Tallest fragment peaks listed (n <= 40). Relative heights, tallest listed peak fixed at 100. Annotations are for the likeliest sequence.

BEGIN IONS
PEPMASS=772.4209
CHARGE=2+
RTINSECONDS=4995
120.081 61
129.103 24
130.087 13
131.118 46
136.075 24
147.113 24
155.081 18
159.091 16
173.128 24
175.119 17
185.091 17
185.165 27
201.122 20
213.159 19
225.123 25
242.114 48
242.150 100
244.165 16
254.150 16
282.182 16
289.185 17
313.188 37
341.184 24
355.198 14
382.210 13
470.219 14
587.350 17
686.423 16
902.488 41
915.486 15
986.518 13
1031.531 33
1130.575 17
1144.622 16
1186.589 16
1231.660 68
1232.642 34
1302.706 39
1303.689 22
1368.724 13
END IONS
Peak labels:
y_1+ +K: 147.113
y_3+ +AA: 289.185
y_6+ +NAL: 587.350
y_7+ +V: 686.423
y_9+ +SE: 902.488
y_10+ +E: 1031.531
y_11+ +L: 1144.622
y_12+ +S: 1231.660
y_13+ +A: 1302.706
b_2+ +LQ: 242.150
b_3+ +A: 313.188
y_1-H2O+: 129.103
y_1-NH3+: 130.087
y_2-NH3+: 201.122
b_2-NH3+: 225.123
b_4-H2O+: 382.210
Ranking: {"LQASLESEVNALAAK": "very high, 99%"}
PTMs: none | Formula: C66H114N18O24 | Error: +1.2 ppm | Share of listed intensity explained: 48% | Bond coverage: 9 of 14 | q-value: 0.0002 | From protein: Ankycorbin (Rai14, Q5U312) | Taxon: Rattus norvegicus | Measured neutral mass: 1542.827 Da | Order taken from the database: L1-Q2, S7-E8, N10-L12

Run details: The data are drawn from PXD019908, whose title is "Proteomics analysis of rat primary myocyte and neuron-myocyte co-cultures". The biological source of the sample is Rattus norvegicus. Conditions of this sample: material: neonatal cardiomyocyte and sympathetic neuron co-culture cells; treatment: co-culture with sympathetic stellate neurons. Digestion protease: trypsin. Instrument | Q Exactive.